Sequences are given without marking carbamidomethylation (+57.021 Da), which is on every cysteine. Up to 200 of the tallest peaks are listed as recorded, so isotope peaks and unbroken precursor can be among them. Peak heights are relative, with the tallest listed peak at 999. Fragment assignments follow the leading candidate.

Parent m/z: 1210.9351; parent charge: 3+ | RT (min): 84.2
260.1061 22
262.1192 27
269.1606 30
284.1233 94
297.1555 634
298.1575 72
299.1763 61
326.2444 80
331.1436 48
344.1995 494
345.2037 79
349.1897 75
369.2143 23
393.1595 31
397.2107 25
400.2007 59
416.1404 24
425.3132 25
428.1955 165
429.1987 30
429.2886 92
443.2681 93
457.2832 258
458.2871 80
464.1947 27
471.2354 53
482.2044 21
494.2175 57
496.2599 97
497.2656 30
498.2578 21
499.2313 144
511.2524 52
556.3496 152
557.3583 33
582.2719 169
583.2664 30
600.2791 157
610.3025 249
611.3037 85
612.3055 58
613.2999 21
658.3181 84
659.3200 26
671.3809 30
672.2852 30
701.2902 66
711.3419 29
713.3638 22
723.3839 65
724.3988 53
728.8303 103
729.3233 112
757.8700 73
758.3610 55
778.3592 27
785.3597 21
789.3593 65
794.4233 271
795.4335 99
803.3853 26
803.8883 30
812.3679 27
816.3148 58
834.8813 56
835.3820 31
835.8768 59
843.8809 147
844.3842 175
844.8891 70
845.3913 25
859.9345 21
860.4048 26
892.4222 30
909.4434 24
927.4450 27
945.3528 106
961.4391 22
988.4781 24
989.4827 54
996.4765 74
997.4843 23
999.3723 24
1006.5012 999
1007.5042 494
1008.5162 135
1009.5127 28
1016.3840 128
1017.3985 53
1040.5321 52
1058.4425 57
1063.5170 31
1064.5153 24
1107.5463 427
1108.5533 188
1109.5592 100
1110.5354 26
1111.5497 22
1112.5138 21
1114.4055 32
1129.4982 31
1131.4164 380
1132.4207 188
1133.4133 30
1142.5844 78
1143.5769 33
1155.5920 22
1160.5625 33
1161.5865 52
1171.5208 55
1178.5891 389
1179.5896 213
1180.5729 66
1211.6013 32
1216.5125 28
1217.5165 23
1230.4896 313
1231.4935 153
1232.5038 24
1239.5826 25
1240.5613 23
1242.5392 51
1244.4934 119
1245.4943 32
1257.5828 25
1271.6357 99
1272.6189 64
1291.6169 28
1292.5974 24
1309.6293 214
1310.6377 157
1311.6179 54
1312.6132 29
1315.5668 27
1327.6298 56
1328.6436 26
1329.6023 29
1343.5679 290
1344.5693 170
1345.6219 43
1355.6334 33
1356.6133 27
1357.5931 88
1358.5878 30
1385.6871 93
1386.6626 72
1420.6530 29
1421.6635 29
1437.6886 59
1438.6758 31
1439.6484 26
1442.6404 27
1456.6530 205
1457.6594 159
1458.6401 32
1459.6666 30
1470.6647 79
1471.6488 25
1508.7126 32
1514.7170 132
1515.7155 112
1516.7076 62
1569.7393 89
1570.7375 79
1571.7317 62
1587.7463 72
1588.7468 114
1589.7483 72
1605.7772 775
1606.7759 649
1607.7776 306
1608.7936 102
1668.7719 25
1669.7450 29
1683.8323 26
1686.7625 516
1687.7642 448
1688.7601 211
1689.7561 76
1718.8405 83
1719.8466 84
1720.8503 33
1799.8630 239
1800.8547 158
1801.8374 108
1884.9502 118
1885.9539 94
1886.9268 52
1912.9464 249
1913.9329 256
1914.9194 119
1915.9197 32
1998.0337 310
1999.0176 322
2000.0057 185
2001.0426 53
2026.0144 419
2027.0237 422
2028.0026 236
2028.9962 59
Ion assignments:
- 260.1061: internal QM
- 262.1192: internal NF
- 284.1233: internal PDA
- 297.1555: internal PAQ
- 298.1575: internal PAQ 13C
- 326.2444: internal VIL
- 331.1436: internal AQM
- 344.1995: b3
- 345.2037: b3 13C
- 349.1897: y3
- 393.1595: internal NFM
- 397.2107: internal PDAI
- 416.1404: internal NEGD
- 425.3132: internal VILV
- 428.1955: internal PAQM
- 429.1987: internal PAQM 13C
- 429.2886: a4
- 457.2832: b4
- 458.2871: b4 13C
- 464.1947: internal NFMA
- 496.2599: y4
- 497.2656: y4 13C
- 499.2313: internal PAQMA
- 511.2524: internal PDAIN
- 556.3496: b5
- 557.3583: b5 13C
- 600.2791: internal PAQMAT
- 610.3025: y5
- 611.3037: y5 13C
- 612.3055: y5 13C2
- 658.3181: internal PDAINF
- 659.3200: internal PDAINF 13C
- 671.3809: b6
- 723.3839: y6
- 724.3988: b7-H2O
- 757.8700: b13++
- 794.4233: y7
- 795.4335: y7 13C
- 803.3853: y15++
- 803.8883: y15++ 13C
- 834.8813: b15-H2O++
- 835.3820: b15-H2O++ 13C
- 835.8768: b15-H2O++ 13C2
- 843.8809: b15++
- 844.3842: b15++ 13C
- 844.8891: b15++ 13C2
- 845.3913: b15++ 13C3
- 859.9345: y16++
- 892.4222: y8-NH3
- 909.4434: y8
- 988.4781: y9-H2O
- 989.4827: y9-NH3
- 1006.5012: y9
- 1007.5042: y9 13C
- 1008.5162: y9 13C2
- 1009.5127: y9 13C3
- 1107.5463: y10
- 1108.5533: y10 13C
- 1109.5592: y10 13C2
- 1142.5844: b10
- 1160.5625: y11-H2O
- 1161.5865: b21++
- 1178.5891: y11
- 1179.5896: y11 13C
- 1180.5729: y22++
- 1271.6357: b11
- 1291.6169: y12-H2O
- 1292.5974: y12-NH3
- 1309.6293: y12
- 1310.6377: y12 13C
- 1385.6871: b12
- 1420.6530: y13-NH3
- 1421.6635: y13-NH3 13C
- 1437.6886: y13
- 1508.7126: y14
- 1514.7170: b13
- 1515.7155: b13 13C
- 1516.7076: b13 13C2
- 1587.7463: y29++
- 1588.7468: y15-NH3
- 1589.7483: y15-NH3 13C
- 1605.7772: y15
- 1606.7759: y15 13C
- 1607.7776: y15 13C2
- 1608.7936: y15 13C3
- 1668.7719: b15-H2O
- 1669.7450: b15-NH3
- 1686.7625: b15
- 1687.7642: b15 13C
- 1688.7601: b15 13C2
- 1689.7561: b15 13C3
- 1718.8405: y16
- 1719.8466: y16 13C
- 1720.8503: y16 13C2
- 1799.8630: b16
- 1800.8547: b16 13C
- 1912.9464: b17
- 1998.0337: a18
- 2026.0144: b18
- 2027.0237: b18 13C
Peptide matches:
1. MVILVDAEDRENEGDLIIPAQMATPDAINFMAK: very high
Monoisotopic mass: 3629.7779 Da | Mass error: +1.5 ppm | Explained intensity: 67% | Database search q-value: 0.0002 | Protein: 3,4-dihydroxy-2-butanone 4-phosphate synthase (ribB, A0A1I7NFE1) | Residues: 32-64 | Neutral mass: 3629.783 Da

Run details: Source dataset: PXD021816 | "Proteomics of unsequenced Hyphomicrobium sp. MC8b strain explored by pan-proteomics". The sample material stems from Hyphomicrobium sp. MC8b. Experimental condition: strain: MC8b; material: cells; medium: mineral minimal medium; time: exponential phase; genome: PRJEB40967. Enzyme: trypsin. Spectra from Q Exactive HF.